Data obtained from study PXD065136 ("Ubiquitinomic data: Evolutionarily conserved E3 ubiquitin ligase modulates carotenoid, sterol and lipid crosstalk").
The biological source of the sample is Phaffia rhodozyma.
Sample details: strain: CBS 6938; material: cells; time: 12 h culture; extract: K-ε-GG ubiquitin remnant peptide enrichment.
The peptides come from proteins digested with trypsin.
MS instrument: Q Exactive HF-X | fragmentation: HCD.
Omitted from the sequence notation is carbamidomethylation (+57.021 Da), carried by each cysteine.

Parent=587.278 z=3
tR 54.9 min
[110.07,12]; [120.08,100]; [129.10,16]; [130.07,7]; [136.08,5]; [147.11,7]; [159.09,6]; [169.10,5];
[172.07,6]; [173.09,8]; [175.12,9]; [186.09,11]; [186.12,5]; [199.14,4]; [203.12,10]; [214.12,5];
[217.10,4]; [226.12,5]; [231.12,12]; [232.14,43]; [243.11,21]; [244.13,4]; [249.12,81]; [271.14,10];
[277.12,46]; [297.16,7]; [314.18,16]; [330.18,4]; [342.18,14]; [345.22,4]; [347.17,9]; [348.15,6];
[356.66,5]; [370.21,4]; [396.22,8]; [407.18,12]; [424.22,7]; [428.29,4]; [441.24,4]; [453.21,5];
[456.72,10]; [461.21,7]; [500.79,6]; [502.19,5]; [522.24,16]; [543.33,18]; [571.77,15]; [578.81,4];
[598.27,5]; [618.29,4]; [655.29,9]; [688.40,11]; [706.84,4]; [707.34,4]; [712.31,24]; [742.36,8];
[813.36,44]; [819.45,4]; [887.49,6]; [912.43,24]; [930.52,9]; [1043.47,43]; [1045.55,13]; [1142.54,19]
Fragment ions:
175.12 y1 +R
232.14 y2 +G
347.17 y3 +N(deam)
461.21 y4 +N
598.27 y5 +H
655.29 y6 +G
712.31 y7 +G
356.66 y7++
813.36 y8 +T
407.18 y8++
912.43 y9 +V
456.72 y9++
1043.47 y10 +M
522.24 y10++
1142.54 y11 +V
571.77 y11++
706.84 y14++ +GNV
742.36 y15++ +A
277.12 b2 +FE
348.15 b3 +A
618.29 b6 +GNV
502.19 b5-NH3
249.12 a2
172.07 internal-GN
186.12 internal-NV-CO
199.14 internal-VV
203.12 internal-VM-CO
214.12 internal-NV
231.12 internal-VM
243.11 internal-AGN
271.14 internal-GNV
330.18 internal-VVM
342.18 internal-AGNV
370.21 internal-GNVV
110.07 immonium H
120.08 immonium F
707.34 y14++ isotope
ID: FEAGNVVMVTGGHNN(deam)GR, confident, 99%
PTMs: deamidation on N15
Matched intensity: 76%
Bond coverage: 13 of 16
Protein match: 40S ribosomal protein S4 (A0A0F7SUM4)
Neutral mass: 1758.812 Da
Residues the ladder does not order: F1-E2, G4-V6